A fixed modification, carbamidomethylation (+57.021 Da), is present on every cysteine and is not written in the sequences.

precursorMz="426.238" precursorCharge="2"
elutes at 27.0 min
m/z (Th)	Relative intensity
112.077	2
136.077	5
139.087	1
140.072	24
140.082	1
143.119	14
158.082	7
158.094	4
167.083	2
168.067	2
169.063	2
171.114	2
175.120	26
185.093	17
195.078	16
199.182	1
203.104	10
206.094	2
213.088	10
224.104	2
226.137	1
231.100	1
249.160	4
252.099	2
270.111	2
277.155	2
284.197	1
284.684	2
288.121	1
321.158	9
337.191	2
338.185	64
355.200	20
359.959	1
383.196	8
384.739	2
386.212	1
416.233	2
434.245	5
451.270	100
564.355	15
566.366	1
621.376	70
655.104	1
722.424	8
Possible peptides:
1. ETGLLYR | 0.99
Mods: none | Monoisotopic mass: 850.4549 Da | Taxon: Homo sapiens | Measured neutral mass: 850.461 Da
Fragment assignments: imm. Y (136.077); GL-CO internal (143.119); y1-NH3 (158.094); GL internal (171.114); y1 (175.120); a2 (203.104); b2-H2O (213.088); b2 (231.100); LY-CO internal (249.160); b3-H2O (270.111); LY internal (277.155); GLL internal (284.197); b3 (288.121); y2-NH3 (321.158); y2 (338.185); b4-H2O (383.196); y3-NH3 (434.245); y3 (451.270); y4 (564.355); y5 (621.376); y6 (722.424)

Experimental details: Material from Homo sapiens was analysed. Protein cleavage by trypsin. Spectra were acquired by HCD fragmentation.